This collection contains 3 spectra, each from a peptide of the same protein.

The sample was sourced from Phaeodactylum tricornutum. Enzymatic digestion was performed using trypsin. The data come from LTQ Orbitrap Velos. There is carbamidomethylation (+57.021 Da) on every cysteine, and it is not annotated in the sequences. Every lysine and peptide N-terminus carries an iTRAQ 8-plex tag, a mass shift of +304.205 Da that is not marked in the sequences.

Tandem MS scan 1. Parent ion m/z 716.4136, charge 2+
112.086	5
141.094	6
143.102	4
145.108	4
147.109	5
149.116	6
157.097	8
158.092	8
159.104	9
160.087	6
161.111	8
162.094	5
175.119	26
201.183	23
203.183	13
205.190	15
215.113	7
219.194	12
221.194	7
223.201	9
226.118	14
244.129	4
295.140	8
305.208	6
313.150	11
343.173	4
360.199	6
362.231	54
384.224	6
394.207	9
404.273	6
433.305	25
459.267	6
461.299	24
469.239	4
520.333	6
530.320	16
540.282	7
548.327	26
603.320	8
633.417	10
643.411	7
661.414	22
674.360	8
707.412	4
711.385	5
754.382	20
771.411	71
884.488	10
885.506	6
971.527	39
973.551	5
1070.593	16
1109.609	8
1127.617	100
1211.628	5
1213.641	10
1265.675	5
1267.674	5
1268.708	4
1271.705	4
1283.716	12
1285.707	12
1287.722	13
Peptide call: GVSLPAGSVGAGR (prob. 0.99)
Peak identities: 112.086 = imm R-NH3; 157.097 = int(VG); 158.092 = y1-NH3; 175.119 = y1; 215.113 = y2-NH3; 226.118 = int(PAG); 244.129 = int(GSV); 313.150 = int(PAGS); 343.173 = y4-NH3; 360.199 = y4; 362.231 = b1; 433.305 = a2; 459.267 = y5; 461.299 = b2; 469.239 = int(PAGSVG); 520.333 = a3; 530.320 = b3-H2O; 548.327 = b3; 603.320 = y7; 643.411 = b4-H2O; 661.414 = b4; 674.360 = y8; 707.412 = p-H2O++; 754.382 = y9-NH3; 771.411 = y9; 884.488 = y10; 971.527 = y11; 973.551 = b8; 1070.593 = y12

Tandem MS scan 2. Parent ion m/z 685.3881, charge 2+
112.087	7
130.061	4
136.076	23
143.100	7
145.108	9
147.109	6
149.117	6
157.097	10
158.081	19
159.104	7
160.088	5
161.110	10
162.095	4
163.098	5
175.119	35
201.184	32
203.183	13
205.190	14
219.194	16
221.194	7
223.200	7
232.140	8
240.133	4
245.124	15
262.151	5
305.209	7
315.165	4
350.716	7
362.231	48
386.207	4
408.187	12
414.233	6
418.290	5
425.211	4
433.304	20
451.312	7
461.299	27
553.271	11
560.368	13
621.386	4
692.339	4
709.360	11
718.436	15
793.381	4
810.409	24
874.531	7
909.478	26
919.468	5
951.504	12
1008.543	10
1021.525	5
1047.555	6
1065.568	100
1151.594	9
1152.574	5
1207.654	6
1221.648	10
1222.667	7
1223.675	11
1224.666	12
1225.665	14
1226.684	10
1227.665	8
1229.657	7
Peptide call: GVVTGVGAYSR (prob. 0.99)
Peak identities: 112.087 = imm R-NH3; 136.076 = imm Y; 157.097 = int(GV); 175.119 = y1; 245.124 = y2-NH3; 262.151 = y2; 305.209 = intact tag; 315.165 = int(TGVG); 362.231 = b1; 408.187 = y3-NH3; 425.211 = y3; 433.304 = a2; 461.299 = b2; 553.271 = y5; 560.368 = b3; 692.339 = y7-NH3; 709.360 = y7; 718.436 = b5; 793.381 = y8-NH3; 810.409 = y8; 874.531 = b7; 909.478 = y9; 1008.543 = y10

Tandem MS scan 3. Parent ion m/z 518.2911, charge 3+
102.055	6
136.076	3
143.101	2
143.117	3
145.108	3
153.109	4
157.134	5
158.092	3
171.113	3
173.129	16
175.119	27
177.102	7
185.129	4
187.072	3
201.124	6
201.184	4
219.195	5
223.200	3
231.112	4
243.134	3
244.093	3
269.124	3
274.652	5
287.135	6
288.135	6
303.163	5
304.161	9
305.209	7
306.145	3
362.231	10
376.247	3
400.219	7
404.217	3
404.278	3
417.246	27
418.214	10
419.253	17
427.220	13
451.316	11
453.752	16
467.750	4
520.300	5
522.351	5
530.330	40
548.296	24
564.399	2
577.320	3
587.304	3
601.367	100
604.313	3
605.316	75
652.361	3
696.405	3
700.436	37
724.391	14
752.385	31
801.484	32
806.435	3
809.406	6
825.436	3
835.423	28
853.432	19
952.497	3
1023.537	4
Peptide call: GGEGFTVALLER (prob. 0.99)
Peak identities: 102.055 = imm E; 143.117 = int(VA-CO); 157.134 = int(AL-CO); 158.092 = y1-NH3; 171.113 = int(VA); 173.129 = int(TV-CO); 175.119 = y1; 185.129 = int(AL); 187.072 = int(GE); 201.124 = int(TV); 243.134 = int(LE); 244.093 = int(GEG); 287.135 = y2-NH3; 288.135 = int(GFT-H2O); 304.161 = y2; 305.209 = intact tag; 306.145 = int(GFT); 362.231 = b1; 400.219 = y3-NH3; 417.246 = y3; 419.253 = b2; 520.300 = a3; 530.330 = y4; 548.296 = b3; 577.320 = a4; 587.304 = b4-H2O; 601.367 = y5; 605.316 = b4; 700.436 = y6; 724.391 = a5; 752.385 = b5; 801.484 = y7; 825.436 = a6; 835.423 = b6-H2O; 853.432 = b6; 952.497 = b7; 1023.537 = b8

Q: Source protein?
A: Acyl-CoA dehydrogenase/oxidase N-terminal domain-containing protein (PTTT1_LOCUS48436, A0A8J9SFM7).

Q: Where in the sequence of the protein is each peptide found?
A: GGEGFTVALLER (249-260), GVSLPAGSVGAGR (318-330), GVVTGVGAYSR (331-341).

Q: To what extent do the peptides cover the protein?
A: Residue count: 36 covered of 358 total (10%).